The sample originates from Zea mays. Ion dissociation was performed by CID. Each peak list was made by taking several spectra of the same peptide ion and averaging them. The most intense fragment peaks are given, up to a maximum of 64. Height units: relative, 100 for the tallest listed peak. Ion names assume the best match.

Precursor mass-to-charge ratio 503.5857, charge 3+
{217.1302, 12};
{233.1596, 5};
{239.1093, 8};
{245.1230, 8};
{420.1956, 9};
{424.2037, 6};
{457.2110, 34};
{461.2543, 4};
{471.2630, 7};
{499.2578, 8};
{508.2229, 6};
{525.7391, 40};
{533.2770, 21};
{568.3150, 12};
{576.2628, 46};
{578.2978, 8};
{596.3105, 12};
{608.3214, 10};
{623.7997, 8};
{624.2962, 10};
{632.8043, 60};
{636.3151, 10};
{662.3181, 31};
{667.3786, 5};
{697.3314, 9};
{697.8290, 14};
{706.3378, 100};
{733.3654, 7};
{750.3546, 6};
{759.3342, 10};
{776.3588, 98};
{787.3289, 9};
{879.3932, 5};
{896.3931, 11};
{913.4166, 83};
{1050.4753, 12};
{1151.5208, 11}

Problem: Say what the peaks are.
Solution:
a2 217.1302
TH internal 239.1093
b2 245.1230
y3 420.1956
b7^2+ 424.2037
y7^2+ 457.2110
FITH internal 499.2578
y8^2+ 525.7391
y4 533.2770
a5 568.3150
y9^2+ 576.2628
b5-H2O 578.2978
b5 596.3105
y10-H2O^2+ 623.7997
y10-NH3^2+ 624.2962
y10^2+ 632.8043
y5 662.3181
y11-H2O^2+ 697.3314
y11-NH3^2+ 697.8290
y11^2+ 706.3378
b6 733.3654
y6-NH3 759.3342
y6 776.3588
y7-NH3 896.3931
y7 913.4166
y8 1050.4753
y9 1151.5208

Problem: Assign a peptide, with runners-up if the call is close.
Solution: PFITHHNELNMR
Confidence in the match: 0.99

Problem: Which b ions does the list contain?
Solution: b2, b5, b6 and b7.